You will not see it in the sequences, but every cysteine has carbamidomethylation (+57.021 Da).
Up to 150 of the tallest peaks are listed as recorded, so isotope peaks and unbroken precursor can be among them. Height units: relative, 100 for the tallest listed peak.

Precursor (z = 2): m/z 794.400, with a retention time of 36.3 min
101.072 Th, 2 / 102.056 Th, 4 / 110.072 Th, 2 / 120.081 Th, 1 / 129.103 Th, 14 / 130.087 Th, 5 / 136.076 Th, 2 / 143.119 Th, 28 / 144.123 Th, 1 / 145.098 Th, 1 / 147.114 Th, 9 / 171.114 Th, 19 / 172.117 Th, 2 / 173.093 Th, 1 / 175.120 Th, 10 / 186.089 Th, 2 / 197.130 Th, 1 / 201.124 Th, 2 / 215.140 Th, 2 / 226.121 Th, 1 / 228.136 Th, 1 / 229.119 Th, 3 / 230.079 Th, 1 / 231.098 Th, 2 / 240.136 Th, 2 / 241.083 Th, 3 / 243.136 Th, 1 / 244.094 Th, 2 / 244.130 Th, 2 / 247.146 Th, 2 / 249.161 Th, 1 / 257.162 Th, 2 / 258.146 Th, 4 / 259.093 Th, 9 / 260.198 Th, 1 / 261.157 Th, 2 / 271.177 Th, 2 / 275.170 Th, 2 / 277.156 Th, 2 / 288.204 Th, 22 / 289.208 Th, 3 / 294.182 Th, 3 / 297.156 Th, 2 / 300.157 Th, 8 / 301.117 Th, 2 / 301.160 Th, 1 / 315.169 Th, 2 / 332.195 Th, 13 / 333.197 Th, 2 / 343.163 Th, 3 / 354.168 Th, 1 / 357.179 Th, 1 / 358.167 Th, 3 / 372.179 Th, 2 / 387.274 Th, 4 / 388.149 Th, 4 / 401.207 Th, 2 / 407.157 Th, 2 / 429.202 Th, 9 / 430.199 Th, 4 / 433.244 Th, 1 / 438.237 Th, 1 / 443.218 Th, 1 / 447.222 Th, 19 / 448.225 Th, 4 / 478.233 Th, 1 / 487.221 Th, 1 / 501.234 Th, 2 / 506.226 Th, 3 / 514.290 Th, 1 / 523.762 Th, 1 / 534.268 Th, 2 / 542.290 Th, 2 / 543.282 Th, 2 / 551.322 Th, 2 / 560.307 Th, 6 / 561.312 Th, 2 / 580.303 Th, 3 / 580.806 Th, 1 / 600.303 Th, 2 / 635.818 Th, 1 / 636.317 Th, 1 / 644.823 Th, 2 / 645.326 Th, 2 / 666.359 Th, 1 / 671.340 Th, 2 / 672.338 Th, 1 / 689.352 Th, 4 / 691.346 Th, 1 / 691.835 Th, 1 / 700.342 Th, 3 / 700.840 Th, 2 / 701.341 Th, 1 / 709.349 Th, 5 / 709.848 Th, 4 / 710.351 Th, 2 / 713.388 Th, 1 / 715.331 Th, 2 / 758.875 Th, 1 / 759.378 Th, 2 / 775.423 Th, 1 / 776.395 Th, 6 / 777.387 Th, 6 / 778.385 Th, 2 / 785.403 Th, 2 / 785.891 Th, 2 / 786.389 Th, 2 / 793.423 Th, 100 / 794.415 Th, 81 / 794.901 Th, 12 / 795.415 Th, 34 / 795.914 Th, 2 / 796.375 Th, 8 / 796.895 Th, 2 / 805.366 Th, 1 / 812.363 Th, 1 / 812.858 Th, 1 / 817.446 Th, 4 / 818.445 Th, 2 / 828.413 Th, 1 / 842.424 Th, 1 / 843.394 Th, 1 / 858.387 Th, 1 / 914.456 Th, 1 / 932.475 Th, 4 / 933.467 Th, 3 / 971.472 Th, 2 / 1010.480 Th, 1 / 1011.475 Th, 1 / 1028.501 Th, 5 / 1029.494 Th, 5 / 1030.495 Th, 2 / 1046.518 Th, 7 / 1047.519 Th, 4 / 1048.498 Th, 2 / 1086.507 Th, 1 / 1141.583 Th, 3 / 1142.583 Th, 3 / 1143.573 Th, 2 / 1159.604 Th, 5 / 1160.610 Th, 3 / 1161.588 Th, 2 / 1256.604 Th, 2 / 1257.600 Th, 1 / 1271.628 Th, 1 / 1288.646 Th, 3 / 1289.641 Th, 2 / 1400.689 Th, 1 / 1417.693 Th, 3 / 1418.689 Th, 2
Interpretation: AVEELNDKEIN[+0.9840]GQK (99%)
Calculated monoisotopic mass: 1586.7788 Da; Explained intensity: 45%; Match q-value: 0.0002; Source protein: Polyadenylate-binding protein, cytoplasmic and nuclear (PAB1, Q5AI15); Position in protein: 289-302; Taxon: Candida albicans; Stretches of unproven order: none
Annotation: y1 at 147.114; y2 at 275.170; y3 at 332.195; y4 at 447.222; y5 at 560.307; y6 at 689.352; y7 at 817.446; y8 at 932.475; y9 at 1046.518; y9 2+ at 523.762; y10 at 1159.604; y10 2+ at 580.303; y11 at 1288.646; y11 2+ at 644.823; y12 at 1417.693; y12 2+ at 709.349; y13 2+ at 758.875; b2 at 171.114; b3 at 300.157; b4 at 429.202; b5 at 542.290; b9 at 1028.501; b10 at 1141.583; b11 at 1256.604; y1-H2O at 129.103; y1-NH3 at 130.087; y2-H2O at 257.162; y2-NH3 at 258.146; y3-NH3 at 315.169; y4-NH3 at 430.199; y5-NH3 at 543.282; y6-H2O at 671.340; y8-H2O at 914.456; y11-NH3 at 1271.628; y11-H2O 2+ at 635.818; y11-NH3 2+ at 636.317; y12-H2O 2+ at 700.342; b9-H2O at 1010.480; b9-NH3 at 1011.475; a2 at 143.119; a4 at 401.207; a5 at 514.290; p-H2O 2+ at 785.403; p-NH3 2+ at 785.891; internal GQ at 186.089; internal VE-CO at 201.124; internal EL-CO at 215.140; internal LN at 228.136; internal VE at 229.119; internal ND at 230.079; internal EE-CO at 231.098; internal EE-H2O at 241.083; internal EL at 243.136; internal DK at 244.130; internal EE at 259.093; internal N[+0.9840]GQ at 301.117; internal LND at 343.163; internal EEL-H2O at 354.168; internal ELN at 357.179; internal EEL at 372.179; internal NDKE at 487.221; immonium Q at 101.072; immonium E at 102.056; a2 13C at 144.123; b2 13C at 172.117; b3 13C at 301.160; y3 13C at 333.197; y4 13C at 448.225; y5 13C at 561.312; y10 2+ 13C at 580.806; y11 2+ 13C at 645.326; y6-H2O 13C at 672.338; y12-H2O 2+ 13C at 700.840; y12-H2O 2+ 13C2 at 701.341; y12 2+ 13C at 709.848; y12 2+ 13C2 at 710.351; y13 2+ 13C at 759.378; p-NH3 2+ 13C at 786.389; y7 13C at 818.445; y9 13C at 1047.519; b10 13C at 1142.583; y10 13C at 1160.610; b11 13C at 1257.600; y11 13C at 1289.641; y12 13C at 1418.689

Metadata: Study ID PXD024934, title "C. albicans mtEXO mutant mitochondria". This sample is of Candida albicans origin. Digest: trypsin. Instrument: LTQ Orbitrap Elite; fragmentation: HCD.